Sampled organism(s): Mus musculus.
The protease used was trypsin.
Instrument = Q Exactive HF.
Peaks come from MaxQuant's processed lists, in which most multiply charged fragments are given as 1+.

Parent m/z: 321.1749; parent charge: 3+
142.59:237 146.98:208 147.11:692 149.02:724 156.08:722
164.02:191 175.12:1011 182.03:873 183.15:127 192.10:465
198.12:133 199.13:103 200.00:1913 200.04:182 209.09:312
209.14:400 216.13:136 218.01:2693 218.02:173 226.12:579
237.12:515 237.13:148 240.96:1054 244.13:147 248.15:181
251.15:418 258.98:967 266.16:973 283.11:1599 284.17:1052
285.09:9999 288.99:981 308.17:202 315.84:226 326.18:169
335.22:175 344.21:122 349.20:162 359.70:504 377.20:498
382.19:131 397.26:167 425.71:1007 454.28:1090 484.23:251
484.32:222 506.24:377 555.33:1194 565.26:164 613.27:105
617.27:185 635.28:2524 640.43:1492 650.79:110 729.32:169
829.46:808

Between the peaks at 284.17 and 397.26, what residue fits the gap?
Here the gap is 113.09, a match for leucine or isoleucine (L/I) with its residue mass of 113.08.

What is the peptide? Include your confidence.
DKYTGLHK
Match probability: 0.99
Runners-up: none

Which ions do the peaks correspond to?
  142.59 y2(2+)
  147.11 y1
  199.13 y3(2+)
  216.13 a2
  226.12 b2-18
  244.13 b2
  266.16 y2-18
  284.17 y2
  359.70 y6(2+)
  397.26 y3
  454.28 y4
  555.33 y5
  565.26 b5
  829.46 y7-17

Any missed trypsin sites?
Yes; the enzyme missed 1, after K2.

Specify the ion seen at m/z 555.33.
Identity of m/z 555.33: y5 - the last 5 residues (TGLHK), charge 1+.

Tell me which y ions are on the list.
y1, y2, y3, y4, y5 and y6.

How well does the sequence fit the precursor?
Taking 321.1749 as the calculated m/z, the error equals 0.0 ppm.